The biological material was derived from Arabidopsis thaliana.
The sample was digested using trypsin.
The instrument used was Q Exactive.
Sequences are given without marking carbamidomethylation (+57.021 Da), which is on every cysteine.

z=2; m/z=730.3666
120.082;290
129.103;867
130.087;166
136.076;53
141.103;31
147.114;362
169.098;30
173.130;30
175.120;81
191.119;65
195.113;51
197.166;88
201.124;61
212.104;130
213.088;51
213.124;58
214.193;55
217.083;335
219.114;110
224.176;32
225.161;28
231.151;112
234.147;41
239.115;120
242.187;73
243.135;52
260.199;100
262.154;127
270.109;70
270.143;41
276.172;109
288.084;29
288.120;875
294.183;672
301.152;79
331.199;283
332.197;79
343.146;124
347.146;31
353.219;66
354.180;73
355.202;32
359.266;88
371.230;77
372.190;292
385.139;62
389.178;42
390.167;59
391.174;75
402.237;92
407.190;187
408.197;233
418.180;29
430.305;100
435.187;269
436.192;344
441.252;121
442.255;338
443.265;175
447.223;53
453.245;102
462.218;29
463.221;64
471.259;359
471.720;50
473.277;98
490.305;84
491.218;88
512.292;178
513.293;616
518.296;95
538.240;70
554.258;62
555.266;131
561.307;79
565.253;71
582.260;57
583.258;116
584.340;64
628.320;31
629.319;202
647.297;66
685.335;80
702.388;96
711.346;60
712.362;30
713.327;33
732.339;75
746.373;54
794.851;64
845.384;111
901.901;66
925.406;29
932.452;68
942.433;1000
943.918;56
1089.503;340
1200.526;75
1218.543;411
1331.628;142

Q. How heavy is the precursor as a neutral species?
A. M = (m/z − 1.00728) × 2 = 1458.719 Da.

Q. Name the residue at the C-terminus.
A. R, that is, arginine.

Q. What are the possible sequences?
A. {"KIEFPNPNEESR": "99%"}

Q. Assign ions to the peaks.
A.
120.082	imm(F)
175.120	y1
214.193	a2
224.176	b2-H2O
225.161	b2-NH3
242.187	b2
262.154	y2
353.219	b3-H2O
371.230	b3
471.720	y8++
490.305	a4
518.296	b4
712.362	b6-NH3
713.327	y6-H2O
845.384	y7
925.406	y8-NH3
942.433	y8
1089.503	y9
1200.526	y10-H2O
1218.543	y10
1331.628	y11

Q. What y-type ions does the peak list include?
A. y1, y2, y7, y8, y9, y10 and y11.

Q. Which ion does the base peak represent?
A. Identity of m/z 942.433: y8 - the last 8 residues (PNPNEESR), charge 1+.